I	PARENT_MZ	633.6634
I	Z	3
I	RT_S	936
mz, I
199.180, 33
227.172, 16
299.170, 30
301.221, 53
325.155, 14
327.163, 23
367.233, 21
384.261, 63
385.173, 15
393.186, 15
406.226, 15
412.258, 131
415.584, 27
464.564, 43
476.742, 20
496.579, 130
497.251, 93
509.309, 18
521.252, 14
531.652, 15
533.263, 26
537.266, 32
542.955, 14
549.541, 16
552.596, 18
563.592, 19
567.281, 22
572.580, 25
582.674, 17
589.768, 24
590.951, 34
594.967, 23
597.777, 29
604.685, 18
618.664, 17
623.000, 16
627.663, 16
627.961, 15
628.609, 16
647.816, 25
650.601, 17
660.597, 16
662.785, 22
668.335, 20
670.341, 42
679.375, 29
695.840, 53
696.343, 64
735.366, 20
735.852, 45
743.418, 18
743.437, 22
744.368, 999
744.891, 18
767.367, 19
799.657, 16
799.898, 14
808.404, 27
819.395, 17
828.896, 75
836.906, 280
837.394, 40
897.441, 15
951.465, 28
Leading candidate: LLGQPPVQDGSSKAQSMR - strong
Modifications: none
Elemental formula: C79H135N25O27S
Error: +0.2 ppm
Backbone bonds with an ion: 8 of 17
Protein: Alpha-protein kinase 3 (Alpk3, Q924C5)
Location: 1663-1680
Stretches of unproven order: P6-V7, Q8-D9, G10-A14, S16-R18
Ion assignments: 393.186: y3, 521.252: y4, 951.465: y9, 597.777: y11²⁺, 695.840: y13²⁺, 744.368: y14²⁺, 808.404: y15²⁺, 836.906: y16²⁺, 227.172: b2, 412.258: b4, 509.309: b5, 735.366: y14-H2O²⁺, 735.852: y14-NH3²⁺, 799.898: y15-NH3²⁺, 744.891: b15-H2O²⁺, 199.180: a2, 384.261: a4, 627.663: precursor-H2O³⁺, 299.170: LGQ internal, 537.266: PPVQD internal, 696.343: y13²⁺ isotope

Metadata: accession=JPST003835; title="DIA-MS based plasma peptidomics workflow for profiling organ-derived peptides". The sample is from Mus musculus. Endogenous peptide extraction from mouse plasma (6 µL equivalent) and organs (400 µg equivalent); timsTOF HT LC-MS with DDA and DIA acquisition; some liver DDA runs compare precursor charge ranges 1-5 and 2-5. Sample details: material: muscle; extract: endogenous peptide extract. Peptides analyzed as is, no protease digest. Instrument = timsTOF HT.